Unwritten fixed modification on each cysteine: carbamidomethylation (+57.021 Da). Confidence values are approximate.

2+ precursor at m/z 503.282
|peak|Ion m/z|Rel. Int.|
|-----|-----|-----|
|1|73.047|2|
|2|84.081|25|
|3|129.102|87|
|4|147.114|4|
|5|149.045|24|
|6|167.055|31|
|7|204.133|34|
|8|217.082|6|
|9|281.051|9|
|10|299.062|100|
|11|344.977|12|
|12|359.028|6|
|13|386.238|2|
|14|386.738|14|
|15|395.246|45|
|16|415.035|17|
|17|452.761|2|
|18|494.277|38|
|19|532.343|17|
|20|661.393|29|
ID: TDKESLKGK 0.99
Modified residues: none
Elemental formula: C42H76N12O16
Calculated monoisotopic mass: 1004.5502 Da
Share of listed intensity explained: 60%
Bonds covered: 6 of 8
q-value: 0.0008
Protein match: L-arginine ABC transporter-periplasmic binding subunit (artJ, Q88R52)
Protein positions: 125-133
Protein's organism: Pseudomonas putida
Order not fixed by the main ion series: S5-K7
Assigned peaks:
imm(K-NH3): 84.081
y1-H2O: 129.102
y1: 147.114
y2: 204.133
b2: 217.082
y7-H2O++: 386.238
y7-NH3++: 386.738
y7++: 395.246
y8++: 452.761
precursor-H2O++: 494.277
y5: 532.343
y6: 661.393

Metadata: The sample was prepared from Pseudomonas putida KT2440. Experimental condition: strain: PaW85 (KT2440 isogenic); material: whole cells; genotype: truA deletion; medium: M9 glucose + casamino acids; time: mid-log phase. Digestion was done with trypsin. Instrument: LTQ Orbitrap XL.